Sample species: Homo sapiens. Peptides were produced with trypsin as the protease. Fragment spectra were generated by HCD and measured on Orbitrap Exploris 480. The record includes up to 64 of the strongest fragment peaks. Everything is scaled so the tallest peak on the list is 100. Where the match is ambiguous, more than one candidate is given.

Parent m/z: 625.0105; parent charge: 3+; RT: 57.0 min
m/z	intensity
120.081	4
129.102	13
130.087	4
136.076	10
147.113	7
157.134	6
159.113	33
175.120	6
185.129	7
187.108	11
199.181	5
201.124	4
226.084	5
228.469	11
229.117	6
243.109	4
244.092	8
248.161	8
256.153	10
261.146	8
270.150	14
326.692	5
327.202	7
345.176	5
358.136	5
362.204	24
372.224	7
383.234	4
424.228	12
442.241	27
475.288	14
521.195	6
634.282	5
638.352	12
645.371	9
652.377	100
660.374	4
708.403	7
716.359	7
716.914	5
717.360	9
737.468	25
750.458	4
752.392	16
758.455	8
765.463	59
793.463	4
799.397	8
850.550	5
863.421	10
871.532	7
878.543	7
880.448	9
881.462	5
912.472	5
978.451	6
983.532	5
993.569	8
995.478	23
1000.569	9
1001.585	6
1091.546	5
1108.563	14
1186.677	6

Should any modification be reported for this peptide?
No, there is none to report.

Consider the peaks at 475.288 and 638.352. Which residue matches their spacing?
The step is 163.064; tyrosine (Y) has residue mass 163.063 and matches it.

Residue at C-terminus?
K = lysine.

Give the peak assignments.
ion	m/z
y1-H2O	129.102
y1-NH3	130.087
immonium Y	136.076
y1	147.113
internal-LD-CO	201.124
internal-LD	229.117
internal-QN	243.109
internal-DQ	244.092
y2	248.161
b5-H2O²⁺	261.146
b5²⁺	270.150
b6²⁺	326.692
y3-NH3	345.176
internal-DQN	358.136
y3	362.204
b7²⁺	383.234
b4-H2O	424.228
b4	442.241
y4	475.288
internal-DQNY	521.195
y5	638.352
b6	652.377
a7	737.468
y6	752.392
b7	765.463
a8	850.550
y7-NH3	863.421
b8	878.543
y7	880.448
y8-NH3	978.451
b9	993.569
y8	995.478
y9-NH3	1091.546
y9	1108.563

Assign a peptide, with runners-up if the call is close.
RTPSPLILDQNYINTK, confident, 99%

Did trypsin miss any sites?
The enzyme failed to cut after R1, giving a count of 1.